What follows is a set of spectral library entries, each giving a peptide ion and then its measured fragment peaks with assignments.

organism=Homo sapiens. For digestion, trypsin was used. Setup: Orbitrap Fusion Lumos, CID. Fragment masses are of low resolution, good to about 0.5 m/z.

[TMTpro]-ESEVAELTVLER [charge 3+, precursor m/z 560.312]
* 949.4:11 (b6)
* 859.5:7 (y7)
* 820.5:5 (b5)
* 753.4:6
* 752.8:7 (b11++)
* 749.4:12 (b4)
* 730.4:12 (y6)
* 712.5:5 (y6-H2O)
* 688.6:61 (b10++)
* 650.3:10 (b3)
* 632.0:25 (b9++)
* 623.0:100 (b9-H2O++ or y11++)
* 618.3:8 (y5 M+1)
* 617.4:38 (y5)
* 582.5:46 (b8++)
* 573.2:8 (b8-H2O++)
* 554.3:35 (p-H2O+++)
* 551.5:24
* 548.5:9
* 543.3:27
* 542.3:33
* 538.2:5
* 532.4:16
* 531.8:43 (b7++)
* 525.1:4
* 517.3:8 (y4 M+1)
* 516.4:35 (y4)
* 475.3:35 (b6++)
* 467.2:6
* 465.9:5 (y8++)
* 451.3:7
* 418.3:6 (y3 M+1)
* 417.3:41 (y3)
* 410.7:23 (b5++)
* 395.3:6
* 375.2:8 (b4++)
* 369.2:5
* 304.2:26 (y2)
* 246.2:17
* 175.2:5 (y1)
Probability: 99%

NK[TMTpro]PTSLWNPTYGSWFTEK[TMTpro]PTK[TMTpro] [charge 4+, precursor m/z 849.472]
* 1543.9:8
* 1541.9:10
* 1540.9:10
* 1537.7:13
* 1278.8:22
* 1245.7:12 (b8)
* 1225.4:12
* 1157.7:9 (b17++)
* 1132.6:34 (y14++)
* 1131.8:9 (b7)
* 1075.7:100 (y13++)
* 1066.7:12 (y13-H2O++)
* 976.7:9 (y11++)
* 956.5:21
* 951.6:12
* 916.3:52 (b18+++)
* 910.4:15
* 895.2:26 (y10++)
* 894.4:11
* 876.2:9 (b13++)
* 840.8:19
* 832.5:10 (b5 or b12++)
* 804.2:16 (b11++)
* 795.2:15
* 778.2:9
* 746.5:11
* 742.3:13
* 730.1:24 (y7++)
* 717.3:23
* 711.6:14
* 656.7:9 (y6++)
* 649.4:67 (y3)
* 648.5:10
* 623.4:28 (b8++)
* 615.1:17
* 606.1:9 (y5++)
* 566.3:17 (b7++)
* 552.3:12 (y2)
* 547.4:14 (b2)
* 420.3:9
Probability: 99%

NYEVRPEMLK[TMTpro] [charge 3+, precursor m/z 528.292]
* 740.1:16
* 735.2:2
* 662.3:3 (b5)
* 654.8:2
* 653.6:100 (y8++)
* 644.5:4
* 589.0:32 (y7++)
* 579.6:2
* 567.0:16 (b9++)
* 564.4:4 (y2)
* 558.2:6
* 552.9:3
* 539.4:17 (y6++)
* 522.5:15 (p-H2O+++)
* 519.5:13
* 517.5:3
* 516.7:19
* 514.4:4
* 513.7:2
* 512.3:2
* 511.3:6
* 510.3:16 (b8++)
* 508.1:3
* 506.2:4 (b4)
* 503.1:5
* 496.6:2
* 493.6:4
* 490.5:7
* 485.4:2
* 477.8:2
* 461.7:3
* 461.1:3
* 452.5:4 (y1 M+1)
* 451.4:20 (y1)
* 407.2:9 (b3)
* 395.3:3
* 278.1:16 (b2)
* 251.2:3
* 250.2:20 (a2)
* 233.1:2
Probability: 99%